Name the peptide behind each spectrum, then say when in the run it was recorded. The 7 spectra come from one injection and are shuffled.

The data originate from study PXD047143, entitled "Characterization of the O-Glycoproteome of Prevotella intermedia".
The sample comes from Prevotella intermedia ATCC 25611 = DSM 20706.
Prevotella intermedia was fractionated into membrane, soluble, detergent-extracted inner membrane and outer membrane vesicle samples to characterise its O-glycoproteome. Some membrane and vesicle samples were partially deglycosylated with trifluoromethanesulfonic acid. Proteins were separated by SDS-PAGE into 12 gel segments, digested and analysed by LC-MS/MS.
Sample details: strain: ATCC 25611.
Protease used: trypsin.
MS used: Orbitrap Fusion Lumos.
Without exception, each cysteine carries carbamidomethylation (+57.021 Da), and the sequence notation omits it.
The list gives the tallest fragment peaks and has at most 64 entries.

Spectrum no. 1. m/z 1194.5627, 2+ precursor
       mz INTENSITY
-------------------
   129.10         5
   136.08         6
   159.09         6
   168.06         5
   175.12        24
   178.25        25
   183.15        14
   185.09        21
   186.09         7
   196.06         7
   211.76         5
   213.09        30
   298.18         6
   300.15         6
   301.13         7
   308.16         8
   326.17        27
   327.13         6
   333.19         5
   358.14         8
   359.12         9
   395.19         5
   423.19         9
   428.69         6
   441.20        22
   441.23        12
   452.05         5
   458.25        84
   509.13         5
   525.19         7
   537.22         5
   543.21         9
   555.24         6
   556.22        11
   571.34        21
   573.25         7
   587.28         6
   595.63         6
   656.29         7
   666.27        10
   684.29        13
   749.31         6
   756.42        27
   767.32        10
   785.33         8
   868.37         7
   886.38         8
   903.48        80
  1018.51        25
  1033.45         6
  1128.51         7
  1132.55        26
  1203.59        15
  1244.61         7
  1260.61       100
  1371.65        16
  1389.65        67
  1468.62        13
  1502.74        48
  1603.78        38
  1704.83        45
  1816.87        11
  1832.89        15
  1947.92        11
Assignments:
mz,ion
175.12,y1 +R
458.25,y3 +PW
571.34,y4 +L
756.42,y6 +GQ
903.48,y7 +F
1018.51,y8 +D
1132.55,y9 +N
1203.59,y10 +A
1260.61,y11 +G
1389.65,y12 +E
1502.74,y13 +L
1603.78,y14 +T
1704.83,y15 +T
1832.89,y16 +Q
1947.92,y17 +D
213.09,b2 +DP
326.17,b3 +I
441.20,b4 +N[Deamidated]
556.22,b5 +D
684.29,b6 +Q
785.33,b7 +T
886.38,b8 +T
1128.51,b10 +LE
441.23,y3-NH3
1371.65,y12-H2O
308.16,b3-H2O
423.19,b4-H2O
666.27,b6-H2O
767.32,b7-H2O
868.37,b8-H2O
185.09,a2
298.18,a3
656.29,a6
186.09,int(AN)
300.15,int(LEG)
358.14,int(GAND)
359.12,int(N[Deamidated]DQ)
159.09,Imm-W
ID: DPIN[Deamidated]DQTTLEGANDFGQLPWR [confident]
Retention time: 52.6 min

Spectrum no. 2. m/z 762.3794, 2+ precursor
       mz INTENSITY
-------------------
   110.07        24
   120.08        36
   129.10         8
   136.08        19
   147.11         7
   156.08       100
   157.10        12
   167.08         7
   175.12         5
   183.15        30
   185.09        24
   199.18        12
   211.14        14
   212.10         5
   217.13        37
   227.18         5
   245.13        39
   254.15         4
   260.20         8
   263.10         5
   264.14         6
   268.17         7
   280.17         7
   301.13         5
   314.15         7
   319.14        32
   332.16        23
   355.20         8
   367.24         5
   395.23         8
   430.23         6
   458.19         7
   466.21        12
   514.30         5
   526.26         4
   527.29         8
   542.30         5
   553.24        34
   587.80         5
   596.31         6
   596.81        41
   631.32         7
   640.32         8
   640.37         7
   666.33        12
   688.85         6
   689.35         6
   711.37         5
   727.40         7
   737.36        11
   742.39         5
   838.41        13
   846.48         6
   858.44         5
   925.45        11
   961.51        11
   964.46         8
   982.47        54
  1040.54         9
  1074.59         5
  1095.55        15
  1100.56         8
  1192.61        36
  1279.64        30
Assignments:
mz,ion
156.08,y1 +H
319.14,y2 +Y
466.21,y3 +F
553.24,y4 +S
666.33,y5 +I
737.36,y6 +A
838.41,y7 +T
925.45,y8 +S
982.47,y9 +G
1095.55,y10 +I
1192.61,y11 +P
596.81,y11(2+)
1279.64,y12 +S
640.32,y12(2+)
688.85,y13(2+) +P
245.13,b2 +FP
332.16,b3 +S
542.30,b5 +PI
858.44,b9
301.13,y2-H2O
964.46,y9-H2O
587.80,y11-H2O(2+)
631.32,y12-H2O(2+)
314.15,b3-H2O
1040.54,b11-H2O
217.13,a2
514.30,a5
157.10,int(PS-CO)
167.08,int(PS-H2O)
183.15,int(PI-CO)
185.09,int(PS)
211.14,int(PI)
268.17,int(PIG)
355.20,int(SPIG)
395.23,int(PSPI)
527.29,int(PIGSTA)
110.07,Imm-H
120.08,Imm-F
136.08,Imm-Y
689.35,y13(2+)+i
ID: FPSPIGSTAISFYH [confident]
Retention time: 47.3 min

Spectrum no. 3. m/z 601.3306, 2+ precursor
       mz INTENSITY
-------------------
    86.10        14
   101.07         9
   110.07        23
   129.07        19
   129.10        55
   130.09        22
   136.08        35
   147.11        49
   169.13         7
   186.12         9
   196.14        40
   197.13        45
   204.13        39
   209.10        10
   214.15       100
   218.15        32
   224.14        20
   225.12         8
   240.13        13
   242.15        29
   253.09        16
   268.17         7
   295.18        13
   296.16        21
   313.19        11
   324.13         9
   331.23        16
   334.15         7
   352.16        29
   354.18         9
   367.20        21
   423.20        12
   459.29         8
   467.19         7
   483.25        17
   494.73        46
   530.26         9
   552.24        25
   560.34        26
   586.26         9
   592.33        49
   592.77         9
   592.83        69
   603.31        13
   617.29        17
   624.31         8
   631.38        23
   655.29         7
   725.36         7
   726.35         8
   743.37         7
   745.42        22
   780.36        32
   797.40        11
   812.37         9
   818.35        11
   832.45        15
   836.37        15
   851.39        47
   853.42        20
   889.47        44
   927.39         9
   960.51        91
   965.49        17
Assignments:
mz,ion
147.11,y1 +K
218.15,y2 +A
331.23,y3 +I
459.29,y4 +Q
560.34,y5 +T
631.38,y6 +A
745.42,y7 +N
832.45,y8 +S
889.47,y9 +G
960.51,y10 +A
242.15,b2 +QI
313.19,b3 +A
743.37,b8
129.10,y1-H2O
130.09,y1-NH3
224.14,b2-H2O
225.12,b2-NH3
295.18,b3-H2O
296.16,b3-NH3
624.31,b7-H2O
725.36,b8-H2O
726.35,b8-NH3
853.42,b9-H2O
101.07,a1
214.15,a2
592.33,precursor-H2O(2+)
129.07,int(AG)
86.10,Imm-L/I
592.83,precursor-H2O(2+)+i
ID: QIAGSNATQIAK [confident]
Retention time: 23.0 min

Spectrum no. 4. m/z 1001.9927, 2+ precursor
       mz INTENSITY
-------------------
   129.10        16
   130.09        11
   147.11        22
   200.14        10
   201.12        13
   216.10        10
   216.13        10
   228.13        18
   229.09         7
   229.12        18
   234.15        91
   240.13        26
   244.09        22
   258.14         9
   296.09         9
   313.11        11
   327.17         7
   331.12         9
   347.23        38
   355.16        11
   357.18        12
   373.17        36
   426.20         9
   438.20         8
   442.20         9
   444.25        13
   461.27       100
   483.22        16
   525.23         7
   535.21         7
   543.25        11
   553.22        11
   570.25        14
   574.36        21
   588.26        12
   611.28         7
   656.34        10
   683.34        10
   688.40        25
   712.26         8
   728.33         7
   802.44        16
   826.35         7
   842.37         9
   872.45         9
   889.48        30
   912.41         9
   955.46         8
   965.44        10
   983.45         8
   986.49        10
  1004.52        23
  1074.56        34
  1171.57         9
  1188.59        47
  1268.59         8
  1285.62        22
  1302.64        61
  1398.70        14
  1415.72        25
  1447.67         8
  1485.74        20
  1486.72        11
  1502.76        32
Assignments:
mz,ion
147.11,y1 +K
234.15,y2 +S
347.23,y3 +I
461.27,y4 +N
574.36,y5 +I
688.40,y6 +N
802.44,y7 +N
889.48,y8 +S
1074.56,y10 +AN
1188.59,y11 +N
1302.64,y12 +N
1415.72,y13 +L
1502.76,y14 +S
258.14,b3 +GSL
373.17,b4 +D
588.26,b6 +QS
129.10,y1-H2O
130.09,y1-NH3
216.13,y2-H2O
444.25,y4-NH3
872.45,y8-NH3
986.49,y9-NH3
1171.57,y11-NH3
1285.62,y12-NH3
1398.70,y13-NH3
1485.74,y14-NH3
240.13,b3-H2O
355.16,b4-H2O
483.22,b5-H2O
570.25,b6-H2O
683.34,b7-H2O
912.41,b9-NH3
983.45,b10-NH3
200.14,int(LN-CO)
201.12,int(SL)
216.10,int(QS)
228.13,int(LN)
229.09,int(NN)
229.12,int(LD)
244.09,int(DQ)
313.11,int(DQS-H2O)
331.12,int(DQS)
357.18,int(LDQ)
ID: GSLDQSLNNANSNNINISK [confident]
Retention time: 32.4 min

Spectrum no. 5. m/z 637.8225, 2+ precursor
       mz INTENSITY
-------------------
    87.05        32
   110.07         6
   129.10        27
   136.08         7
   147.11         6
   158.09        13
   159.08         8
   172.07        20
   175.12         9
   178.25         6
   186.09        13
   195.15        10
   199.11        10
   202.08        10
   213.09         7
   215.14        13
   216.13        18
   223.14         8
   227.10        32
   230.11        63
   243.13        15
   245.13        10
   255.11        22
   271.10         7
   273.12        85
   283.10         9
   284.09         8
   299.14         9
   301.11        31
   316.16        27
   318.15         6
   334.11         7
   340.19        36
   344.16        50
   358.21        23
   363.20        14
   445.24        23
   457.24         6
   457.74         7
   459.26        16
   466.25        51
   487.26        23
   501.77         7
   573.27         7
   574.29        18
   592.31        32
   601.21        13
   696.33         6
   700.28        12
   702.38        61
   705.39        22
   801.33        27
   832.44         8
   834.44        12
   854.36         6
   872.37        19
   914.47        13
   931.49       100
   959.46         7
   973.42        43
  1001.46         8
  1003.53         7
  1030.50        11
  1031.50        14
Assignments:
mz,ion
230.11,y2 +PN
358.21,y3 +K
445.24,y4 +S
592.31,y5 +F
705.39,y6 +L
834.44,y7 +E
931.49,y8 +P
466.25,y8(2+)
501.77,y9(2+) +A
159.08,b2 +AS
273.12,b3 +N
344.16,b4 +A
213.09,y2-NH3
914.47,y8-NH3
457.24,y8-H2O(2+)
457.74,y8-NH3(2+)
255.11,b3-H2O
245.13,a3
316.16,a4
158.09,int(NA-CO)
186.09,int(NA)
199.11,int(PE-CO)
202.08,int(SN)
215.14,int(EL-CO)
216.13,int(SK)
227.10,int(PE)
243.13,int(EL)
340.19,int(PEL)
363.20,int(FSK)
487.26,int(PELF)
574.29,int(PELFS)
702.38,int(PELFSK)
87.05,Imm-N
ID: ASNAPELFSKPN [confident]
Retention time: 29.8 min

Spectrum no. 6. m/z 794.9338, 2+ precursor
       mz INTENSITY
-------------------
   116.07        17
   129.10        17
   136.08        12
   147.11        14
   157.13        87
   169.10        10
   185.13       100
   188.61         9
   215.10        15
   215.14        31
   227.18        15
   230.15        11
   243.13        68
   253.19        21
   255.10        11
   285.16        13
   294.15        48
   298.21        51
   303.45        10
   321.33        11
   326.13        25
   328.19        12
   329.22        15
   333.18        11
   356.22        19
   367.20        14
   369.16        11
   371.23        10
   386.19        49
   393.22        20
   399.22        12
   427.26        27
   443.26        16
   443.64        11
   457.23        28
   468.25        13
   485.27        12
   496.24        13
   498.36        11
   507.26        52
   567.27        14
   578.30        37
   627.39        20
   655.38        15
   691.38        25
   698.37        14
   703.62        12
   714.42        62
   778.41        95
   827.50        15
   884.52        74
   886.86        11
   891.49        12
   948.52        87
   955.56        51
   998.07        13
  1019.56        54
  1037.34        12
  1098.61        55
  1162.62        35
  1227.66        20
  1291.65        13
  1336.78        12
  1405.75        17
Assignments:
mz,ion
147.11,y1 +K
294.15,y2 +M[Oxidation]
393.22,y3 +V
507.26,y4 +N
578.30,y5 +A
691.38,y6 +L
778.41,y7 +S
891.49,y8 +I
948.52,y9 +G
1019.56,y10 +A
1162.62,y11 +E[Methyl]
1291.65,y12 +E
185.13,b2 +AI
298.21,b3 +L
427.26,b4 +E
698.37,b7 +E[Methyl]AG
129.10,y1-H2O
230.15,y2-CH4SO
329.22,y3-CH4SO
443.26,y4-CH4SO
714.42,y7-CH4SO
827.50,y8-CH4SO
884.52,y9-CH4SO
955.56,y10-CH4SO
1098.61,y11-CH4SO
1227.66,y12-CH4SO
157.13,a2
215.10,int(E[Methyl]A)
215.14,int(LE-CO)
227.18,int(IL)
243.13,int(LE)
285.16,int(ANV)
356.22,int(ILE)
371.23,int(GISL)
386.19,int(LEE[Methyl])
457.23,int(LEE[Methyl]A)
ID: AILEE[Methyl]AGISLANVM[Oxidation]K [fairly confident]
Retention time: 45.5 min

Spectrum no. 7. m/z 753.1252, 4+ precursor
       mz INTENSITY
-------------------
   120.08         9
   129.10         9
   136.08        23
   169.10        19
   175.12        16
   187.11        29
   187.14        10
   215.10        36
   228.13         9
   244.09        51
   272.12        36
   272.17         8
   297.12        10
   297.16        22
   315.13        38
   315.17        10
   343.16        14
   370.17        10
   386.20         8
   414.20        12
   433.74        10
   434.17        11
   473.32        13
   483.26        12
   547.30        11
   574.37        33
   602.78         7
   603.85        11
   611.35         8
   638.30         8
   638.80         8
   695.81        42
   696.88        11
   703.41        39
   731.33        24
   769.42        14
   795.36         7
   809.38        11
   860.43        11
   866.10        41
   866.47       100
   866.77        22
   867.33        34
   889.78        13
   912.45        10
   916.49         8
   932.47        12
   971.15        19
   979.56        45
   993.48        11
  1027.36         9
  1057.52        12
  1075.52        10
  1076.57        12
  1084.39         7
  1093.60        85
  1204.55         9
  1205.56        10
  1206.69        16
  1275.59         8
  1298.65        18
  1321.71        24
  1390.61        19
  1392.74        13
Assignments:
mz,ion
175.12,y1 +R
473.32,y4 +GLK
574.37,y5 +T
703.41,y6 +E
866.47,y7 +Y
433.74,y7(2+)
979.56,y8 +L
1093.60,y9 +N
547.30,y9(2+)
1206.69,y10 +I
603.85,y10(2+)
1321.71,y11 +D
1392.74,y12 +A
696.88,y12(2+)
993.48,y17(2+)
1057.52,y18(2+) +K
1298.65,y23(2+)
866.10,y23(3+)
889.78,y24(3+) +A
932.47,y26(3+) +GA
215.10,b2 +VD
272.12,b3 +G
343.16,b4 +A
414.20,b5 +A
809.38,b16(2+)
1076.57,y9-NH3
187.11,a2
315.17,a4
386.20,a5
169.10,int(AP)
228.13,int(NI)
244.09,int(DGA)
297.16,int(GAAP)
315.13,int(DGAA)
370.17,int(PTGN)
483.26,int(PTGNI)
611.35,int(PTGNIK)
136.08,Imm-Y
ID: VDGAAPTGNIKN[Deamidated]DAYEADINLYETGLKR [fairly confident]
Retention time: 39.1 min